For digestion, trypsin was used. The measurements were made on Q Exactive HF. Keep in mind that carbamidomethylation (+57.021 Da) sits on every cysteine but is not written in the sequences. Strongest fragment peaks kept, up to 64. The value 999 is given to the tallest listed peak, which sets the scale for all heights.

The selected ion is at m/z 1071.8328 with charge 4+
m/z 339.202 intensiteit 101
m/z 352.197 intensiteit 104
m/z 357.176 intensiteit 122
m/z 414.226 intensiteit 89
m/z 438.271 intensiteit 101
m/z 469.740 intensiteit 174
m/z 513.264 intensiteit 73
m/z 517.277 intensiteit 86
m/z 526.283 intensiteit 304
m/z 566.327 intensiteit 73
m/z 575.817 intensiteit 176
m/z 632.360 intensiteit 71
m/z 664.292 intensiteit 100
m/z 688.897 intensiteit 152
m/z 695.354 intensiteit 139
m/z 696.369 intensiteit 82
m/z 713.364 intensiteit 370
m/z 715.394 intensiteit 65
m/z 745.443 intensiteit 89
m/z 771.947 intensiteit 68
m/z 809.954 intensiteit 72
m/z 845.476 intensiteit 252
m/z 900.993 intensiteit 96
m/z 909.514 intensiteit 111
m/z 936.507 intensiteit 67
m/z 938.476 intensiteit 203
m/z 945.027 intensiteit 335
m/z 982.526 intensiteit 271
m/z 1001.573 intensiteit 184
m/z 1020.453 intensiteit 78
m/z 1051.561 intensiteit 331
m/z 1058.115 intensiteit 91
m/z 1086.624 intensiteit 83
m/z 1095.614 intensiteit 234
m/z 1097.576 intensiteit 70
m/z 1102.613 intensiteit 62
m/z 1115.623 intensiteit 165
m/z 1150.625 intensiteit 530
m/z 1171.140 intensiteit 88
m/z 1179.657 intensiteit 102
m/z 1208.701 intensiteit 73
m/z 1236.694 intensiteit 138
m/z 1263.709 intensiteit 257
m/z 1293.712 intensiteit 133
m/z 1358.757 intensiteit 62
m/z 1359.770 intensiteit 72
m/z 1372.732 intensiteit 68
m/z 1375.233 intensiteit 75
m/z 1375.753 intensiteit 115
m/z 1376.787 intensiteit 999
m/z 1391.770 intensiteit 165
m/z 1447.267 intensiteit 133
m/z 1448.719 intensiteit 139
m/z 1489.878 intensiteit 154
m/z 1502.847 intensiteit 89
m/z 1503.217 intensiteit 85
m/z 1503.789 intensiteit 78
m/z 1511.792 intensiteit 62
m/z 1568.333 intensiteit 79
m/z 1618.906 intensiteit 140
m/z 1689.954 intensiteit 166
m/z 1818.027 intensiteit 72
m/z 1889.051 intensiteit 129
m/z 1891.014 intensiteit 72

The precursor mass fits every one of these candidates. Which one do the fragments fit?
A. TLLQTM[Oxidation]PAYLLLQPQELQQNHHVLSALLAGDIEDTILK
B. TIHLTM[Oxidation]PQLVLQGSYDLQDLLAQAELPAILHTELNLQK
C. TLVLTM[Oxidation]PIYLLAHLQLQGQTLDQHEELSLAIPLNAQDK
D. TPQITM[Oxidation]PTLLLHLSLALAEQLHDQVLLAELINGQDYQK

B, which is TIHLTM[Oxidation]PQLVLQGSYDLQDLLAQAELPAILHTELNLQK.

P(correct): 0.99
Interpreted peaks: y7+ at 845.476; y8+ +H at 982.526; y9+ +L at 1095.614; y10+ +I at 1208.701; y12+ +PA at 1376.787; y12++ at 688.897; y13+ +L at 1489.878; y13++ at 745.443; y14+ +E at 1618.906; y14++ at 809.954; y15+ +A at 1689.954; y16+ +Q at 1818.027; y16++ at 909.514; y17+ +A at 1889.051; y17++ at 945.027; y18++ +L at 1001.573; y19++ +L at 1058.115; y20++ +D at 1115.623; y21++ +Q at 1179.657; y23++ +DL at 1293.712; y24++ +Y at 1375.233; y26++ +GS at 1447.267; b3+ +TIH at 352.197; b5+ +LT at 566.327; b6+ +M[Oxidation] at 713.364; b8+ +PQ at 938.476; b8++ at 469.740; b9+ +L at 1051.561; b9++ at 526.283; b10+ +V at 1150.625; b10++ at 575.817; b11+ +L at 1263.709; b11++ at 632.360; b12+ +Q at 1391.770; y12-NH3+ at 1359.770; y16-NH3++ at 900.993; y17-NH3++ at 936.507; y21-NH3++ at 1171.140; b6-H2O+ at 695.354; b9-H2O++ at 517.277; b10-CH4SO+ at 1086.624; internal-PQL at 339.202; internal-DLQ at 357.176; internal-PQLV at 438.271